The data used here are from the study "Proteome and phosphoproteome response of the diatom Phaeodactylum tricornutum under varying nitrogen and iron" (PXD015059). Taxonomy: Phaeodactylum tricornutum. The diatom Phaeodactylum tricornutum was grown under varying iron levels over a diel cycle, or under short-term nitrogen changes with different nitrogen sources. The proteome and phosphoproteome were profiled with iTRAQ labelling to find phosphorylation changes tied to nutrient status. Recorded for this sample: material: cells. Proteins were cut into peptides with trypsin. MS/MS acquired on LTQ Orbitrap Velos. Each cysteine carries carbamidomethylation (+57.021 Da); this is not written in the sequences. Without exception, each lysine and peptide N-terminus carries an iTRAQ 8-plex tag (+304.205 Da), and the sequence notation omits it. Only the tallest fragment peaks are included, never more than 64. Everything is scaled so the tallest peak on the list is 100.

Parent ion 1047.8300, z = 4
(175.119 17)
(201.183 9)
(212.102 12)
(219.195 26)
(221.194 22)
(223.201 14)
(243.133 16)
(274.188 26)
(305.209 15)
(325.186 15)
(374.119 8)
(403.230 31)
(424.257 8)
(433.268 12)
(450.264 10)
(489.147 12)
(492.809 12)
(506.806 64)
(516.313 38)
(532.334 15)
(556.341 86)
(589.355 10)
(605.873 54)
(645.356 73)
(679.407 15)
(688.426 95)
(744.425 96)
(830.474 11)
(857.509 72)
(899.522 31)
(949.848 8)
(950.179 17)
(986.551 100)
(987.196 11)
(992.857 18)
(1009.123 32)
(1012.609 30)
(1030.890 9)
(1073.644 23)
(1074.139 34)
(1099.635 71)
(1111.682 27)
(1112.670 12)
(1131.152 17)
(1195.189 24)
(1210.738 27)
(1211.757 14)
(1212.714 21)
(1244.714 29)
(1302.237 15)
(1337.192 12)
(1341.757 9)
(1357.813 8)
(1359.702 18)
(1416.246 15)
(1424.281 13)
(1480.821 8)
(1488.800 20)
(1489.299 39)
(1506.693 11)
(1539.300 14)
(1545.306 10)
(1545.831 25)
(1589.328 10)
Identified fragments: {"175.119": "y1 +R", "274.188": "y2 +V", "403.230": "y3 +E", "516.313": "y4 +L", "645.356": "y5 +E", "744.425": "y6 +V", "857.509": "y7 +L", "986.551": "y8 +E", "1099.635": "y9 +L", "1212.714": "y10 +L", "1341.757": "y11 +E", "1359.702": "y20(2+)", "1416.246": "y21(2+) +L", "1539.300": "y23(2+) +VF", "433.268": "b1 +Q", "532.334": "b2 +V", "589.355": "b3 +G", "688.426": "b4 +V", "899.522": "b6 +PN", "1012.609": "b7 +I", "1111.682": "b8 +V", "1210.738": "b9 +V", "1357.813": "b10 +F", "1009.123": "b13(2+) +LNK", "1073.644": "b14(2+) +E", "1131.152": "b15(2+) +D", "1195.189": "b16(2+) +Q", "1244.714": "b17(2+) +V", "1302.237": "b18(2+) +D", "1424.281": "b20(2+) +DE", "1488.800": "b21(2+) +E", "212.102": "internal PN", "243.133": "internal EL", "325.186": "internal PNI", "374.119": "internal DEE", "424.257": "internal VPNI", "489.147": "internal DDEE", "1074.139": "b14(2+) M+1", "1489.299": "b21(2+) M+1"}
Best hit: QVGVPNIVVFLNKEDQVDDEELLELVELEVR
ID confidence: confident
PTMs: only the fixed ones
Chemical formula: C173[13C]14H307N45[15N]2O60
Calculated monoisotopic mass: 4187.2827 Da
Error: +2.0 ppm
Share of listed intensity explained: 70%
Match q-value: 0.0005
Protein: Elongation factor Tu, chloroplastic (tufA, A0T0K6)
Residues: 125-155
Neutral mass: 4187.291 Da